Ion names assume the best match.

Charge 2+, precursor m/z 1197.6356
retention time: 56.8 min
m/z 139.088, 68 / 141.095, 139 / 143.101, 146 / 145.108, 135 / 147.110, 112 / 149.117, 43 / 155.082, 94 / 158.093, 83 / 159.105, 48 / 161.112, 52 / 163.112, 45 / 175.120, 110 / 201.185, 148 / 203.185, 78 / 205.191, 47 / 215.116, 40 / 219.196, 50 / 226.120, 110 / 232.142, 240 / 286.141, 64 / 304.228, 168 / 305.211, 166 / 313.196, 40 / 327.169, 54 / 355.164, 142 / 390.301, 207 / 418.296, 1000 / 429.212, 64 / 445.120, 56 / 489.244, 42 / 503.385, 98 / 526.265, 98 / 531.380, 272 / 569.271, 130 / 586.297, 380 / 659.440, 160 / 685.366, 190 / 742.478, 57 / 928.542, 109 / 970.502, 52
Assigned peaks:
b1 418.296
y6 586.297
b2 531.380
y2 232.142
a1 390.301
y7 685.366
tag ion 305.211
b3 659.440
int(PGAE) 355.164
y6-NH3 569.271
y1 175.120
int(PGA) 226.120
b6-CH4SO 928.542
a2 503.385
int(PG) 155.082
y1-NH3 158.093
int(ADV) 286.141
b4-CH4SO 742.478
y10 970.502
y5 489.244
y2-NH3 215.116
Best match: [iTRAQ8plex]-LLQM[Oxidation]ADVAVYGVEVPGAEGR - 90%
Modifications: an iTRAQ 8-plex tag on the N-terminus and oxidation on M4
Molecular formula: C98[13C]7H172N27[15N]O33S
Theoretical neutral mass: 2393.2568 Da
Error: -0.0 ppm
Share of listed intensity explained: 70%
From protein: Arachidonate--CoA ligase (Slc27a4, A6JTS4)

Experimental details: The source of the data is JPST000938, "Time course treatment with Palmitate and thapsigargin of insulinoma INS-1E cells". The sample was obtained from Rattus rattus. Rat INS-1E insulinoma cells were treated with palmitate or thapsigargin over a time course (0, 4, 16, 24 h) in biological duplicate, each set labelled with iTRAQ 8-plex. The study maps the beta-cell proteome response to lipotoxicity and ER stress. Recorded for this sample: material: INS-1E insulinoma cells; strain: INS-1E. Protease used: trypsin. Fragmentation was carried out by HCD, with LTQ Orbitrap Velos as the instrument.